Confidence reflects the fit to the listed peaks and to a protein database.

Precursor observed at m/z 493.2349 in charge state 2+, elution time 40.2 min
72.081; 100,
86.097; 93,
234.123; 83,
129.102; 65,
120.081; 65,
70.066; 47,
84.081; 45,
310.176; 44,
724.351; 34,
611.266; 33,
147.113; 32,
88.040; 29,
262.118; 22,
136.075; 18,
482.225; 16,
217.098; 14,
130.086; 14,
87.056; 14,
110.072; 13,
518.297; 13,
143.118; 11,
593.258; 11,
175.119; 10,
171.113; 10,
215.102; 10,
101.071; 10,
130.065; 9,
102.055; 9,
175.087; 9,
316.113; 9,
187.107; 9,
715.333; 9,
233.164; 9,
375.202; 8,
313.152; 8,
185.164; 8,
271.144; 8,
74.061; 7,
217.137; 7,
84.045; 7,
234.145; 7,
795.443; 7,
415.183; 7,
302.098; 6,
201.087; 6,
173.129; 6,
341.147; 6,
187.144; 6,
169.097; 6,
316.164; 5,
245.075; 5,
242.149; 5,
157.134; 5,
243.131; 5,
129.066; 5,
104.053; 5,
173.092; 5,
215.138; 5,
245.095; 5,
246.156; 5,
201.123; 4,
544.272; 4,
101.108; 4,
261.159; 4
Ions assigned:
y1 +K 147.11
y2 +Y 310.18
y4 +GD 482.23
y5 +E 611.27
y6 +I 724.35
b2 +NF 262.12
b3 +I 375.20
y1-H2O 129.10
y1-NH3 130.09
y5-H2O 593.26
b2-NH3 245.10
a1 87.06
a2 234.12
internal-FI-CO 233.16
internal-FI 261.16
internal-EGD 302.10
internal-IEGD 415.18
immonium E-H2O 84.05
immonium K-NH3 84.08
immonium L/I 86.10
immonium D 88.04
immonium K 101.11
immonium E 102.06
immonium F 120.08
immonium Y 136.08
Top candidate: NFIEGDYK
Certainty: 0.99
Modified residues: none; Chemical formula: C45H64N10O15; Theoretical neutral mass: 984.4553 Da; Matched intensity: 61%; Cleavages seen: 5 of 7; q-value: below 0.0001; Source protein: Endophilin-B1 (SH3GLB1, Q9Y371); Residues: 149-156; Organism: Homo sapiens; Observed mass: 984.455 Da

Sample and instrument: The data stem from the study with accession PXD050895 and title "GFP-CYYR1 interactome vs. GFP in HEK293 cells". The sample originates from Homo sapiens. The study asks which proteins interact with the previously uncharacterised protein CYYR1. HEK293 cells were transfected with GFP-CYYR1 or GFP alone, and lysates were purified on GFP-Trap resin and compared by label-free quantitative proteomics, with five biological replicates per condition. The enzyme used for digestion was trypsin. Setup: Q Exactive HF-X, HCD.